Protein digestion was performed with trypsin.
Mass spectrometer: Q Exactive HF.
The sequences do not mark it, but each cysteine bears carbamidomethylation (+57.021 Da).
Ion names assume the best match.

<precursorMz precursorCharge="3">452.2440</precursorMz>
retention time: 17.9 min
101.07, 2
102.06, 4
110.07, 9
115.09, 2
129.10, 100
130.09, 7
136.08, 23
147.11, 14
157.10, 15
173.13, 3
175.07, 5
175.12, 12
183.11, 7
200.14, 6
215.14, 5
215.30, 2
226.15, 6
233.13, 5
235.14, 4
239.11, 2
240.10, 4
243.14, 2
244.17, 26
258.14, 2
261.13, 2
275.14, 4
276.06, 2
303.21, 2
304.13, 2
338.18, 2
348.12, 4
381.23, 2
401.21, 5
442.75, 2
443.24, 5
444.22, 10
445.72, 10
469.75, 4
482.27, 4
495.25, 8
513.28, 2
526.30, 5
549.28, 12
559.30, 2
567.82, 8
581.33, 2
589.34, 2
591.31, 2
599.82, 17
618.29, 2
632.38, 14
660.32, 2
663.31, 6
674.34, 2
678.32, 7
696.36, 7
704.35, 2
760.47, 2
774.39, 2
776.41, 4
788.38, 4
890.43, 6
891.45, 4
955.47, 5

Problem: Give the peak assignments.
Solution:
110.07 immonium H
129.10 a2
130.09 y1-NH3
147.11 y1
157.10 b2
226.15 y2-H2O
233.13 M[Oxidation]L-CO internal
239.11 TH internal
244.17 y2
261.13 M[Oxidation]L internal
304.13 b3
338.18 VTH internal
381.23 y3
469.75 y8^2
482.27 y4
526.30 y9^2
567.82 y10-CH4SO^2
581.33 y5
591.31 y10-NH3^2
599.82 y10^2
696.36 y6
774.39 b7

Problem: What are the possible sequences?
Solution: GVM[Oxidation]LNKDVTHPK
P(correct): 99%

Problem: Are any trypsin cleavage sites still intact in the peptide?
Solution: Number missed: 1, directly after K6.

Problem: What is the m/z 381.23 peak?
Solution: What appears at m/z 381.23 is y3, namely the last 3 residues (HPK), charge 1+.

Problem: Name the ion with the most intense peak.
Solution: The peak at m/z 129.10 belongs to a2, i.e. the first 2 residues (GV), charge 1+, minus CO.

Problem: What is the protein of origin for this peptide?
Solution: T-complex protein 1 subunit gamma (A0A7M6UMW5), residues 220 to 231.